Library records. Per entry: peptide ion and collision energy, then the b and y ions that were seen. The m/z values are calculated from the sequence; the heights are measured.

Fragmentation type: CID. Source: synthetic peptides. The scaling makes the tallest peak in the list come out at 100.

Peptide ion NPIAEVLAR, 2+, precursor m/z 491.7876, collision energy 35
175.119 4 y1
212.103 11 b2
246.156 18 y2
294.179 1 y5^2
325.187 36 b3
329.698 1 y6^2
359.240 19 y3
386.240 17 y7^2
396.224 19 b4
434.766 52 y8^2
458.309 27 y4
525.267 7 b5
587.351 56 y5
624.335 10 b6
658.388 100 y6
737.419 13 b7
771.472 23 y7
808.456 3 b8
868.525 1 y8

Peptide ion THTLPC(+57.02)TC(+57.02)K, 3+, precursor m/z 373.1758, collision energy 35
120.061 1 b2^2
147.113 42 y1
154.075 1 y2^2
170.584 1 b3^2
204.599 2 y3^2
227.126 94 b4^2
239.114 2 b2
307.143 2 y2
333.141 100 y5^2
340.162 2 b3
355.668 36 b6^2
389.683 1 y6^2
406.192 2 b7^2
408.191 39 y3
440.207 1 y7^2
453.246 39 b4
486.207 2 b8^2
508.736 1 y8^2
550.298 3 b5
568.222 14 y4
665.275 4 y5
710.329 1 b6
811.377 1 b7

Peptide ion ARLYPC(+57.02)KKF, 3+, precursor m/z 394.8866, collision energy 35
166.086 19 y1
228.146 13 b2
252.650 1 b4^2
291.657 1 y4^2
294.181 14 y2
301.176 9 b5^2
340.183 99 y5^2
341.230 52 b3
381.192 6 b6^2
422.276 21 y3
445.239 3 b7^2
478.257 4 y7^2
504.293 100 b4
509.287 43 b8^2
556.308 1 y8^2
582.307 26 y4
601.346 1 b5
679.360 43 y5
761.376 11 b6
842.423 1 y6
889.471 17 b7

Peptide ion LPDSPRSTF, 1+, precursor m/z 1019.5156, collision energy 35
354.166 1 y3
413.203 1 b4
510.256 3 b5
510.267 3 y4
607.320 9 y5
666.357 4 b6
694.352 100 y6
753.389 2 b7
809.379 23 y7
854.437 3 b8
906.432 1 y8